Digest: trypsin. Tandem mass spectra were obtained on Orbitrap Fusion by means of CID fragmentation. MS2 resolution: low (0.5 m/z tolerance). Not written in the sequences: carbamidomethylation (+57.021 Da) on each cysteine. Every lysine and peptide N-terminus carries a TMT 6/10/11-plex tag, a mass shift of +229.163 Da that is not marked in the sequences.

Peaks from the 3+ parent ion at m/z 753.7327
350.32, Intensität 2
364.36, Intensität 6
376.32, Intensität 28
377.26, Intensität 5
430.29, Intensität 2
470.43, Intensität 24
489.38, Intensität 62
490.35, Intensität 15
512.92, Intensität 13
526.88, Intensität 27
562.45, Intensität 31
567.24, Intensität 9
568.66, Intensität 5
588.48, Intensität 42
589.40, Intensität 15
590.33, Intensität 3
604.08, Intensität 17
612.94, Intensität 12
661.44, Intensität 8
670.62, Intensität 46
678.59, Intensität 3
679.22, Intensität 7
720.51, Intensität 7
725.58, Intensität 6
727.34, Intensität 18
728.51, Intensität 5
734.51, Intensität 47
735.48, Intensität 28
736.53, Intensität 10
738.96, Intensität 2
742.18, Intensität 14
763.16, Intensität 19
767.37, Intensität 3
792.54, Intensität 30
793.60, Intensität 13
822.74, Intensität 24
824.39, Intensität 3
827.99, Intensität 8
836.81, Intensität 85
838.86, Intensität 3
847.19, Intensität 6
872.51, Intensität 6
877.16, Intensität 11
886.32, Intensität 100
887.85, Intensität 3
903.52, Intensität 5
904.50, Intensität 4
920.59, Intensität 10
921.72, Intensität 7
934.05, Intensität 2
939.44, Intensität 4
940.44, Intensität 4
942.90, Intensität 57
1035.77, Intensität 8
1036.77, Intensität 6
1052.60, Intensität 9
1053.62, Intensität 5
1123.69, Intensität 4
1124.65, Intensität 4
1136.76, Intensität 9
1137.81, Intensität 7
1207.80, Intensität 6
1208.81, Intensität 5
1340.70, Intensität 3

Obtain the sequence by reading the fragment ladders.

For the precursor at m/z 753.7327 in charge state 3+, the neutral mass is 2258.176 Da.

The y series is read from the C-terminus and starts from water plus a proton (19.018):
y1 376.32: +357.30 = K(+229.16)
y2 489.38: +113.06 = L/I
y3 588.48: +99.10 = V
y4 735.48: +147.00 = F
y5 792.54: +57.06 = G
y6 920.59: +128.05 = Q
y7 1035.77: +115.18 = D
y8 1136.76: +100.99 = T
y9 1207.80: +71.04 = A
Mass difference, last y ion to MH+: 1051.38 = an unassigned stretch

The b series goes from the N-terminus, and its starting value is a proton (1.007):
b2 430.29: +429.28 = a gap that fits A + E, or L/I + S, or T + V, after taking off the terminal +229.16 (order open)
b3 567.24: +136.95 = H
b4 727.34: +160.10 = C(+57.02)
b5 824.39: +97.05 = P
b6 939.44: +115.05 = D
b7 1052.60: +113.16 = L/I
b8 1123.69: +71.09 = A

Combined: [429.28]HCPDLATDQGFVLK. These steps give only the mass of each gap. Mass does not tell L from I, so L stands for either.

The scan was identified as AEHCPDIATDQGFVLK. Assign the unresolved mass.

Gap 429.28 -> [+229.1629]-AE (429.243)
The whole peptide comes to 2258.177 Da, against 2258.176 measured.

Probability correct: 0.99
Peaks accounted for: 886.32 b14^2, 836.81 b13^2, 489.38 y2, 942.90 b15^2, 734.51 b11^2, 670.62 b10^2, 588.48 y3, 562.45 b8^2, 792.54 y5, 376.32 y1, 735.48 y4, 526.88 b7^2, 470.43 b6^2, 763.16 b12^2, 727.34 b4, 604.08 b9-18^2 or y9^2, 589.40 y3 iso1, 490.35 y2 iso1, 793.60 y5 iso1, 612.94 b9^2, 877.16 b14-18^2, 920.59 y6, 736.53 y4 iso1, 1052.60 b7, 1136.76 y8, 567.24 b3, 1035.77 y7, 921.72 y6 iso1, 1137.81 y8 iso1, 364.36 b4^2, 847.19 y13^2, 1036.77 y7 iso1, 1207.80 y9, 1053.62 b7 iso1, 377.26 y1 iso1, 1208.81 y9 iso1, 903.52 y6-17, 728.51 b4 iso1, 939.44 b6, 1123.69 b8, 824.39 b5, 430.29 b2